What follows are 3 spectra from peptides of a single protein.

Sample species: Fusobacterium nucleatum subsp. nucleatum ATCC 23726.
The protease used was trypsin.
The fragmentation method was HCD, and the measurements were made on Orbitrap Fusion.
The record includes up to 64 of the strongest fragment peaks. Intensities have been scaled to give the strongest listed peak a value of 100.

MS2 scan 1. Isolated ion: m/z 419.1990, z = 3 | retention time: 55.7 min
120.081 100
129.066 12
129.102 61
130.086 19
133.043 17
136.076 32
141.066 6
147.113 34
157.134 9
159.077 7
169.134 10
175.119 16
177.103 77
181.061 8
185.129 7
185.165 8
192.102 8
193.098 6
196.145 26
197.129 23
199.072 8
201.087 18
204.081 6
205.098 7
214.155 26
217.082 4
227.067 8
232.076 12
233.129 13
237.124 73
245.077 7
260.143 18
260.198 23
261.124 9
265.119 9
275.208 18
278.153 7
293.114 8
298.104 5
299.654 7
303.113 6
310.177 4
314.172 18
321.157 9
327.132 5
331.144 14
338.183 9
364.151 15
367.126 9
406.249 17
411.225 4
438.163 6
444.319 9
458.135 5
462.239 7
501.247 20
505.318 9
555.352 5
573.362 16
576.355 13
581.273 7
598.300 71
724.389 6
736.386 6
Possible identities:
  GFEDAC[+57.0215]AVMKK - 99%
Annotation: y1 147.11 | y2 275.21 | y3 406.25 | y4 505.32 | y5 576.36 | y6 736.39 | b2 205.10 | y1-H2O 129.10 | y1-NH3 130.09 | a2 177.10 | internal AC[+57.0215]A 303.11 | internal C[+57.0215]AV 331.14 | imm. F 120.08 | imm. C(cam) 133.04

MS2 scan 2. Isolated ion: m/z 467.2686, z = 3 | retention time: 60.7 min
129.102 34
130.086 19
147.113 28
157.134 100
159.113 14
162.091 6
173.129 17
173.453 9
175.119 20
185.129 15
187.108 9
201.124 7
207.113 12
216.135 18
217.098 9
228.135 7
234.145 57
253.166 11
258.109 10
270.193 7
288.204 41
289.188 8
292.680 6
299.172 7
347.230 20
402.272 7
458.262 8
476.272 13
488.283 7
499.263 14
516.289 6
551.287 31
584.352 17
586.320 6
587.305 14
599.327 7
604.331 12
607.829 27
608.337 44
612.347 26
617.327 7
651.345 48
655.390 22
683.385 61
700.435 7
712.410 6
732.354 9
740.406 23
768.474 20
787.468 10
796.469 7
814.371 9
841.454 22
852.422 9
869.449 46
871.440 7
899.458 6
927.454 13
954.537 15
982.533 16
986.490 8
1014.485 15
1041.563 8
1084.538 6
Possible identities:
  AIIRDGGIQELSK - 99%
Annotation: y1 147.11 | y2 234.15 | y3 347.23 | y4 476.27 | y5 604.33 | y11^2 608.34 | b2 185.13 | b7 683.39 | b8 796.47 | y1-H2O 129.10 | y1-NH3 130.09 | y2-H2O 216.14 | y4-H2O 458.26 | y5-H2O 586.32 | y5-NH3 587.31 | a2 157.13 | a7 655.39 | a8 768.47 | internal GGI 228.14 | internal GIQ 299.17
Likely interfering peptide: FSAVQIAAK [z=2] - y3 289.19 | y4 402.27 | y7 700.44 | y8 787.47

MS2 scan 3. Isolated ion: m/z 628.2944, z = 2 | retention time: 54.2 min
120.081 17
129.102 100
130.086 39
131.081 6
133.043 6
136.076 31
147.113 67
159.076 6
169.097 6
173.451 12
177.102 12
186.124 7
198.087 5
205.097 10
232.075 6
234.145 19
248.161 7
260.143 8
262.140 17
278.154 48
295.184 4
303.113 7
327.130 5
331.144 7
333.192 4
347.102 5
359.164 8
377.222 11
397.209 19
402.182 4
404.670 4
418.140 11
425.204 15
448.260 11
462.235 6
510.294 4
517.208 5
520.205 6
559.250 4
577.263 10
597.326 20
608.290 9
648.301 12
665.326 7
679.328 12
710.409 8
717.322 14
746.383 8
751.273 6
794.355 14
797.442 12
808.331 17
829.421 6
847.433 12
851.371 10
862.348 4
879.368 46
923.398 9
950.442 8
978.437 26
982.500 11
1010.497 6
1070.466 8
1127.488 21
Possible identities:
  KGFEDAC[+57.0215]AVMK - 99%
Annotation: y1 147.11 | y2 278.15 | y3 377.22 | y4 448.26 | y5 608.29 | y6 679.33 | y7 794.36 | y8 923.40 | y9 1070.47 | y10 1127.49 | b2 186.12 | b3 333.19 | b4 462.24 | b5 577.26 | b6 648.30 | b7 808.33 | b7^2 404.67 | b8 879.37 | b9 978.44 | y1-H2O 129.10 | y1-NH3 130.09 | y2-H2O 260.14 | b2-NH3 169.10 | b5-H2O 559.25 | b8-NH3 862.35 | a8 851.37 | a9 950.44 | internal GF-CO 177.10 | internal GF 205.10 | internal AC[+57.0215] 232.08 | internal AC[+57.0215]A 303.11 | internal C[+57.0215]AV 331.14 | internal DAC[+57.0215] 347.10 | internal AC[+57.0215]AV 402.18 | internal DAC[+57.0215]A 418.14 | imm. F 120.08 | imm. C(cam) 133.04

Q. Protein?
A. L-lactate dehydrogenase (ldh, Q8RED8).

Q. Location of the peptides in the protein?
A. AIIRDGGIQELSK (60-72), KGFEDACAVMK (296-306), GFEDACAVMKK (297-307).

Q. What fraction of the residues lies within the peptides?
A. They cover 8% of the protein, 25 of its 318 residues.